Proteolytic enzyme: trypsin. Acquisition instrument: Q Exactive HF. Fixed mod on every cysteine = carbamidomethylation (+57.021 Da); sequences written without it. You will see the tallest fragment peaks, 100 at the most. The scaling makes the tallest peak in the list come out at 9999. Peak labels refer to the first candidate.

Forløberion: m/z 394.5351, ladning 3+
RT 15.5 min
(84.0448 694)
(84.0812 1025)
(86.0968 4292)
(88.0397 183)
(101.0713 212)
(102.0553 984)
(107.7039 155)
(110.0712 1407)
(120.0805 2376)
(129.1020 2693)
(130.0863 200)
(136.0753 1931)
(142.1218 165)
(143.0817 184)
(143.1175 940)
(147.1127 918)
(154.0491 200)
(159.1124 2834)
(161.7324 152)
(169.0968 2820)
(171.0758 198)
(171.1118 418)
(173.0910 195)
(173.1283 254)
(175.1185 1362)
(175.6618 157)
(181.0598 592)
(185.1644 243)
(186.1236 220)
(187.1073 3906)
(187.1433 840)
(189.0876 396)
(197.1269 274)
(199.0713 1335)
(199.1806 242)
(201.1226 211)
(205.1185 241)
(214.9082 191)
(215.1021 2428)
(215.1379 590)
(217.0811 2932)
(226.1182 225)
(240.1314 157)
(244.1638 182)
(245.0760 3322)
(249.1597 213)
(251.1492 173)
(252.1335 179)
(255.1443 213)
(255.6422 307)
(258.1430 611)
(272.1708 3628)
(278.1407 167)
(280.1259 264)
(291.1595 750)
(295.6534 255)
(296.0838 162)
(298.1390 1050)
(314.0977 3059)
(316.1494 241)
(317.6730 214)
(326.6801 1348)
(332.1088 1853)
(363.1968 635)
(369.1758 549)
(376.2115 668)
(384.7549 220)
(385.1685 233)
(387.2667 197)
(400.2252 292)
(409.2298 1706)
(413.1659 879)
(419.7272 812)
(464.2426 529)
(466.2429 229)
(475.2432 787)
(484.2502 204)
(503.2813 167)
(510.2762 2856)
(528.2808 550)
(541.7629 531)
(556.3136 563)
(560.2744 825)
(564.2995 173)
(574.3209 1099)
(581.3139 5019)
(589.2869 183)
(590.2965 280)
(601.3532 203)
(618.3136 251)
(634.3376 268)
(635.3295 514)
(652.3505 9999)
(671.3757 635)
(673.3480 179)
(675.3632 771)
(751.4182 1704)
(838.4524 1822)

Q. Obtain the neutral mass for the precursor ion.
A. The value is 1180.583 Da, the product of (m/z − 1.00728) and 3.

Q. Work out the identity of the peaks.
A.
y1 +R: 175.1185
y2 +P: 272.1708
y3 +H: 409.2298
y3 2+: 205.1185
y4 +T: 510.2762
y4 2+: 255.6422
y5 +A: 581.3139
y5 2+: 291.1595
y6 +A: 652.3505
y6 2+: 326.6801
y7 +V: 751.4182
y7 2+: 376.2115
y8 +S: 838.4524
y8 2+: 419.7272
y9 2+ +E: 484.2502
y10 2+ +D: 541.7629
b2 +VD: 215.1021
y2-NH3: 255.1443
y6-H2O: 634.3376
y6-NH3: 635.3295
y6-H2O 2+: 317.6730
y9-H2O 2+: 475.2432
b4-H2O: 413.1659
a2: 187.1073
a3: 316.1494
internal AA: 143.0817
internal VA-CO: 143.1175
internal VA: 171.1118
internal AT: 173.0910
internal ES-CO: 189.0876
internal ES-H2O: 199.0713
internal ES: 217.0811
internal SVA-H2O: 240.1314
internal DE: 245.0760
internal SVA: 258.1430
internal DES-H2O: 314.0977
internal DES: 332.1088
immonium E-H2O: 84.0448
immonium D: 88.0397
immonium E: 102.0553
immonium H: 110.0712

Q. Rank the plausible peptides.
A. VDESVAATHPR
Probability: 99%
Other possibilities: none in contention